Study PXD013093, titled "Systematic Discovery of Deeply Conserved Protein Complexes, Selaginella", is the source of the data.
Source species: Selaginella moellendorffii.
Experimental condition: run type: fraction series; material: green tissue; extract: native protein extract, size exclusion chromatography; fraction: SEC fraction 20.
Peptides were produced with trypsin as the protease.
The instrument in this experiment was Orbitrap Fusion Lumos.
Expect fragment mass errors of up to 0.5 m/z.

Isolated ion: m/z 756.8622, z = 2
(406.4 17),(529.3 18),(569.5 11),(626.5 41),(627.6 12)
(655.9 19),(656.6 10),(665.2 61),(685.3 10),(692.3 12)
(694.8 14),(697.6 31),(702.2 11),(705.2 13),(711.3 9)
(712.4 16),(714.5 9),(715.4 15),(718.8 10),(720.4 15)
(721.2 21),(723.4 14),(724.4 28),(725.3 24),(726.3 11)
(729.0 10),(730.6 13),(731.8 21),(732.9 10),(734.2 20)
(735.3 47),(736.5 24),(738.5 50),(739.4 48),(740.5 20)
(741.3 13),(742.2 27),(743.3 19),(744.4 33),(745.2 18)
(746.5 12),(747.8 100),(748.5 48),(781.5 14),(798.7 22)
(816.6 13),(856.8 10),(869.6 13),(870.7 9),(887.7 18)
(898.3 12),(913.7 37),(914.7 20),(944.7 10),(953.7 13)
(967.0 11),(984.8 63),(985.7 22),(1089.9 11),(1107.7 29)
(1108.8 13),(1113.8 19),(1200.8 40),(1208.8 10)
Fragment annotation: 406.4 y4 | 569.5 y5 +Y | 626.5 y6 +G | 697.6 y7 +A | 913.7 y9 +DT | 984.8 y10 +A | 1113.8 y11 +E | 1200.8 y12 +S | 665.2 y13(2+) +Q | 816.6 b8 | 887.7 b9 +A | 944.7 b10 +G | 1107.7 b11 +Y | 1208.8 b12 +T | 869.6 b9-18 | 798.7 y8 or b8-18 | 747.8 precursor-18(2+) | 627.6 y6 13C | 914.7 y9 13C | 985.7 y10 13C | 1108.8 b11 13C
Candidates, best first:
  ALQSEADTAGYTASK 99%
Elemental formula: C63H101N17O26; Calculated mass: 1511.7104 Da; Error: -0.3 ppm; Bond coverage: 10 of 14; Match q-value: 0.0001; Protein match: Oxidoreductase (SELMODRAFT_93941, D8RHJ3); Protein positions: 16-30; Order not shown by the fragments: A1-L2, D7-T8, A13-K15